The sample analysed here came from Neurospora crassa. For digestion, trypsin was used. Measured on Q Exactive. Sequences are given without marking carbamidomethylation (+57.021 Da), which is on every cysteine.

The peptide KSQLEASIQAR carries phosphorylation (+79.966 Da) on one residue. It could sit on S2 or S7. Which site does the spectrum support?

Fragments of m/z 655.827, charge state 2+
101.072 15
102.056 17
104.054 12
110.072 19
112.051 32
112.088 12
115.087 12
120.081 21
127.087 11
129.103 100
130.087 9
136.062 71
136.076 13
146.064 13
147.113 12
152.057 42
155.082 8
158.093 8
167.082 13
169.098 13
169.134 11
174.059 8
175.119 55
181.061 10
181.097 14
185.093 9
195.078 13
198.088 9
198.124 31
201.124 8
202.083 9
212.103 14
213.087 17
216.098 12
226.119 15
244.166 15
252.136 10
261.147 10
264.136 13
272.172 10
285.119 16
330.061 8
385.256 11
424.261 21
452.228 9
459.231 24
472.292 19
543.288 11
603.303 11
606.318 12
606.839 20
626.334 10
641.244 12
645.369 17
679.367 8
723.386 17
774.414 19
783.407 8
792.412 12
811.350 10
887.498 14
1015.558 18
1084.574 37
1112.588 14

On the basis of y6 at 645.369, y7 at 774.414 and y9 at 1015.558, the site that fits is S2, not S7. The modification is placed on S2, which gives KS(ph)QLEASIQAR.

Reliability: secure
Annotated peaks: 175.119 [y1]; 1084.574 [y10-H3PO4]; 198.124 [b2-H3PO4]; 606.839 [parent-H3PO4^2+]; 774.414 [y7]; 1015.558 [y9]; 645.369 [y6]; 102.056 [imm. E]; 101.072 [imm. Q]; 887.498 [y8]; 112.088 [imm. R-NH3]; 158.093 [y1-NH3]